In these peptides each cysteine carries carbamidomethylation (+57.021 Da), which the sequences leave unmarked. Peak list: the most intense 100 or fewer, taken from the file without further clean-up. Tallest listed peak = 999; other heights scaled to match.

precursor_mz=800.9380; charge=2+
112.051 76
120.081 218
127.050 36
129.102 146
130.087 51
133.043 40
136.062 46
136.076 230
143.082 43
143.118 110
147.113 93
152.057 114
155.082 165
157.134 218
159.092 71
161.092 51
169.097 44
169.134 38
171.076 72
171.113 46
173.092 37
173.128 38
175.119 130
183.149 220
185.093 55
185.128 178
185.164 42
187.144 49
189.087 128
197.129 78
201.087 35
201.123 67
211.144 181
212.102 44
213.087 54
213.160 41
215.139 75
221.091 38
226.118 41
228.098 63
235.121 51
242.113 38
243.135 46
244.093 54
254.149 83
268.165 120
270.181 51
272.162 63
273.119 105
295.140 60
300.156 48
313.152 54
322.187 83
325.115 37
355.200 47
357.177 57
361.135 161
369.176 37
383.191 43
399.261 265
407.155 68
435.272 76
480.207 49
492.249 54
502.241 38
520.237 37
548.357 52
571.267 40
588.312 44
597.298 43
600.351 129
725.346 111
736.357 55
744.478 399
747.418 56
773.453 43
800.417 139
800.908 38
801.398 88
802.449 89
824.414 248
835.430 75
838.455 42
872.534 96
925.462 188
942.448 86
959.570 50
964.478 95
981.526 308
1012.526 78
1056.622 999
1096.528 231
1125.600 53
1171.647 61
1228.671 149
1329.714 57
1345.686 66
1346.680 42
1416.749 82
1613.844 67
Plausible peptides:
1. ALSTGDPSQPVLLFR (confidence 99%)
PTMs: none; Molecular formula: C72H117N19O22; Error: -0.4 ppm; Share of listed intensity explained: 34%; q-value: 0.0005; Source protein: Inosine triphosphate pyrophosphatase (Itpa, Q9D892); Residues: 119-133; Taxon: Mus musculus
Fragment annotation: 175.119: y1; 322.187: y2; 435.272: y3; 548.357: y4; 744.478: y6; 872.534: y7; 959.570: y8; 1056.622: y9; 1171.647: y10; 1228.671: y11; 1329.714: y12; 1416.749: y13; 185.128: b2; 272.162: b3; 254.149: b3-H2O; 355.200: b4-H2O; 157.134: a2; 295.140: internal-PSQ-H2O; 313.152: internal-PSQ; 361.135: internal-STGD; 120.081: imm F

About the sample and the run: Taxon: Mus musculus. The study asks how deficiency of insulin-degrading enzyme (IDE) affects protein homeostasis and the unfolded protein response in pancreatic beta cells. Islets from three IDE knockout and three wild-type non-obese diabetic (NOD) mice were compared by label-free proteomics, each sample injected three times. Recorded for this sample: strain: NOD; material: pancreatic islets. The sample was digested using trypsin. The instrument was timsTOF. The software merged each recognised isotope cluster into one peak at charge 1.